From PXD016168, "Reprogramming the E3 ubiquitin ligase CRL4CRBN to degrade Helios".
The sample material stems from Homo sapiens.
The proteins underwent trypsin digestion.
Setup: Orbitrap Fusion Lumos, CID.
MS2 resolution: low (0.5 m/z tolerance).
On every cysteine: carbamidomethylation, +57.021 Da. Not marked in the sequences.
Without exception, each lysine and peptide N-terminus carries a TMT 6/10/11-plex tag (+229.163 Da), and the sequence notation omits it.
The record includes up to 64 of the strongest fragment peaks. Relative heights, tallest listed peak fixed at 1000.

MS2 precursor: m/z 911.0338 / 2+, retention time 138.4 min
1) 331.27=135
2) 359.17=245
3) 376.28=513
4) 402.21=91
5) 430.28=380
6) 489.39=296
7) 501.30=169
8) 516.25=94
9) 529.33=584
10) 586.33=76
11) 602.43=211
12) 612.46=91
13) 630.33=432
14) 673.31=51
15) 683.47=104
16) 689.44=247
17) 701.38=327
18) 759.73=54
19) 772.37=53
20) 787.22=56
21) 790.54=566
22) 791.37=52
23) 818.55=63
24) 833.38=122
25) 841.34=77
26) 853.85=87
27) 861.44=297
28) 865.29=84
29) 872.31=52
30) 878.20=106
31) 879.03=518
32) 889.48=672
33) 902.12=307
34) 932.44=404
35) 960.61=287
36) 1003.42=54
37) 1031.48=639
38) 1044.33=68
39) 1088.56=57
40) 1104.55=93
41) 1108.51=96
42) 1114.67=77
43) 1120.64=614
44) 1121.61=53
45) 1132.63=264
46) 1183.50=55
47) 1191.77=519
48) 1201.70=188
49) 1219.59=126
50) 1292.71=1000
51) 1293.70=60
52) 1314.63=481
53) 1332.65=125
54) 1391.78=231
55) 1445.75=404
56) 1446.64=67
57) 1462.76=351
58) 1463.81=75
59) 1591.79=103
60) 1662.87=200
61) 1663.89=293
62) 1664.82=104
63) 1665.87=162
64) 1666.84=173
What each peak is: 376.28: y1; 489.39: y2; 602.43: y3; 689.44: y4; 790.54: y5; 889.48: y6; 960.61: y7; 1120.64: y8; 1191.77: y9; 1292.71: y10; 1391.78: y11; 1462.76: y12; 359.17: b1; 430.28: b2; 529.33: b3; 630.33: b4; 701.38: b5; 861.44: b6; 932.44: b7; 1031.48: b8; 1132.63: b9; 1219.59: b10; 1332.65: b11; 1445.75: b12; 772.37: y5-H2O; 612.46: b4-H2O; 683.47: b5-H2O; 1114.67: b9-H2O; 1201.70: b10-H2O; 1314.63: b11-H2O; 331.27: a1; 402.21: a2; 501.30: a3; 673.31: a5; 833.38: a6; 1104.55: a9; 902.12: precursor-H2O^2; 791.37: y5 iso1; 1121.61: y8 iso1; 1293.70: y10 iso1; 1446.64: b12 iso1; 1463.81: y12 iso1
Peptide call: EAVTACAVTSLIK
Posterior probability: 0.99
Modifications: only the fixed ones | Elemental formula: C74[13C]8H143N17[15N]2O24S | Calculated monoisotopic mass: 1820.0483 Da | Precursor error: +2.6 ppm | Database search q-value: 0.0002 | Taxon: Homo sapiens